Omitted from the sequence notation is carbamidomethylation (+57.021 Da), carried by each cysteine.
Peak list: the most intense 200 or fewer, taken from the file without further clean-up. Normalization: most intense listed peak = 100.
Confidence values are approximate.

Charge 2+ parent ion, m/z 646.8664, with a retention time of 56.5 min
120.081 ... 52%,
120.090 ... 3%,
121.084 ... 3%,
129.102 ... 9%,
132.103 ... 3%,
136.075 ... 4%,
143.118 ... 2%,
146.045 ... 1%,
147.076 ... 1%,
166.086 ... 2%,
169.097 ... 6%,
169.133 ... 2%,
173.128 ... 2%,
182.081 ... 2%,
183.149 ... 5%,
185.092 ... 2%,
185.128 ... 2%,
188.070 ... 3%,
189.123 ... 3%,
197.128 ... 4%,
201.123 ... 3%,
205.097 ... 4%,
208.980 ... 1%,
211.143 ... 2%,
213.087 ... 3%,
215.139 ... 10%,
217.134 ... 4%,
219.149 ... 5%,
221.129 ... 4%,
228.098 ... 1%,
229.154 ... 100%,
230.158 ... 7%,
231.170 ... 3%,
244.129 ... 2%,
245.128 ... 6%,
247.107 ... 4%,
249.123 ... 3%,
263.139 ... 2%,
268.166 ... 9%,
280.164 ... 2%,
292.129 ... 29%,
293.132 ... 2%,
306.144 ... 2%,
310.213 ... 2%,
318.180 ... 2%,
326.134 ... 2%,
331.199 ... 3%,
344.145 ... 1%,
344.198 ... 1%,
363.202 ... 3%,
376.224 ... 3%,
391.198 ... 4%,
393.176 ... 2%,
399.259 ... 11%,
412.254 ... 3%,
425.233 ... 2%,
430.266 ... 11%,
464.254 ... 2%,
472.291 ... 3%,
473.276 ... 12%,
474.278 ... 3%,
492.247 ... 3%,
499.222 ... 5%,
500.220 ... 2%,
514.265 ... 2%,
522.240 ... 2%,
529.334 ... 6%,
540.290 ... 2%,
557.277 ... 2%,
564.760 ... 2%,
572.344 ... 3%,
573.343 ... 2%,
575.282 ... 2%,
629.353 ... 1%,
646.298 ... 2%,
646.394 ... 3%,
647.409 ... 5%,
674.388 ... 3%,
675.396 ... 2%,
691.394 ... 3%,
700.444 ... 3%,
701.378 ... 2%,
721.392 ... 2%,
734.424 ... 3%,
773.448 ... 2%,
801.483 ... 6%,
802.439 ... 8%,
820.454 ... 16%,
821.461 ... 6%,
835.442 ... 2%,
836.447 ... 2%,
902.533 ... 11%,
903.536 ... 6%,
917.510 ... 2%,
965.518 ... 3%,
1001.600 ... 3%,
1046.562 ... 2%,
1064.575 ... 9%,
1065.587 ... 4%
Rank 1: SGFVTTKVPFPL
Conf.: almost certain, 99%
Molecular formula: C63H97N13O16
Monoisotopic mass: 1291.7176 Da
Error: +0.5 ppm
Matched intensity: 67%
Bond coverage: 9 of 11
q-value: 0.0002
Observed mass: 1291.718 Da
Order not shown by the fragments: S1-F3
Assignments: 132.10 is y1, 229.15 is y2, 376.22 is y3, 473.28 is y4, 572.34 is y5, 700.44 is y6, 801.48 is y7, 902.53 is y8, 1001.60 is y9, 292.13 is b3, 391.20 is b4, 492.25 is b5, 721.39 is b7, 820.45 is b8, 917.51 is b9, 1064.58 is b10, 211.14 is y2-H2O, 575.28 is b6-H2O, 802.44 is b8-H2O, 1046.56 is b10-H2O, 363.20 is a4, 169.13 is int(VP-CO), 173.13 is int(VT-CO), 197.13 is int(VP), 201.12 is int(VT), 205.10 is int(GF), 217.13 is int(PF-CO), 245.13 is int(PF), 331.20 is int(TTK), 344.20 is int(VPF), 430.27 is int(VTTK), 472.29 is int(KVPF), 120.08 is immonium F, 121.08 is immonium F iso1, 230.16 is y2 iso1, 293.13 is b3 iso1, 474.28 is y4 iso1, 573.34 is y5 iso1, 821.46 is b8 iso1, 903.54 is y8 iso1, 1065.59 is b10 iso1

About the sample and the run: Organism(s): Homo sapiens. Sample conditions: strain: HEK 293T; extract: chymotrypsin digest. The digest was prepared with chymotrypsin. Fragment spectra were generated by HCD and measured on Q Exactive.